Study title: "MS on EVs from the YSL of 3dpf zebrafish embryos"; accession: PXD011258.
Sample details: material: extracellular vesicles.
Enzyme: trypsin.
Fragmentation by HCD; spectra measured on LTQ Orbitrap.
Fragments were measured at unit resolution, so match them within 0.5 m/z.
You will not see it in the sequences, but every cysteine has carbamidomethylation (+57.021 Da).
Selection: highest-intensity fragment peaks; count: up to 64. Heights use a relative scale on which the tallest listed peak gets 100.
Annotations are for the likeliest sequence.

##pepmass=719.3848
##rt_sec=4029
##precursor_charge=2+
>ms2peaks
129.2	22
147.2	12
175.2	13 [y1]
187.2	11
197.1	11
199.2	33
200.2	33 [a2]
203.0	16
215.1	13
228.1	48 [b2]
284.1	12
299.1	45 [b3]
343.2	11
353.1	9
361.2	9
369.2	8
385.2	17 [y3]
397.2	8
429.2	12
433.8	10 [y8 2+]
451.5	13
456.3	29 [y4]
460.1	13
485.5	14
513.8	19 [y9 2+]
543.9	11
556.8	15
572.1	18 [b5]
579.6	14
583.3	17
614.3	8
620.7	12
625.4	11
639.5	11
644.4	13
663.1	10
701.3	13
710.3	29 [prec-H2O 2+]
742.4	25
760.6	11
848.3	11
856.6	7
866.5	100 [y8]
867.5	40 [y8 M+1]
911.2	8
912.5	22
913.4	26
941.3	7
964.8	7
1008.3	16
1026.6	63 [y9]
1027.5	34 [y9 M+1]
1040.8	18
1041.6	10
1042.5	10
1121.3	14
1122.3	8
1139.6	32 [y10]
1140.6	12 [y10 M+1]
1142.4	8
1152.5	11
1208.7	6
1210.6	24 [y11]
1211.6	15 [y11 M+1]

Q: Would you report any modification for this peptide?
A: No, none.

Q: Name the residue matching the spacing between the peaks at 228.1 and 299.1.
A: The interval measures 71.0 and matches alanine (A), residue mass 71.0.

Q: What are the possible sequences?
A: NLALCPANQAPLR [99%]

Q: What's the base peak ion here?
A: m/z 866.5 is labelled y8, which refers to the last 8 residues (PANQAPLR), charge 1+.

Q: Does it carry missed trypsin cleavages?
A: The peptide contains none.

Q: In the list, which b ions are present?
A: b2, b3 and b5.

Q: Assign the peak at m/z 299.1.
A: What appears at m/z 299.1 is b3, namely the first 3 residues (NLA), charge 1+.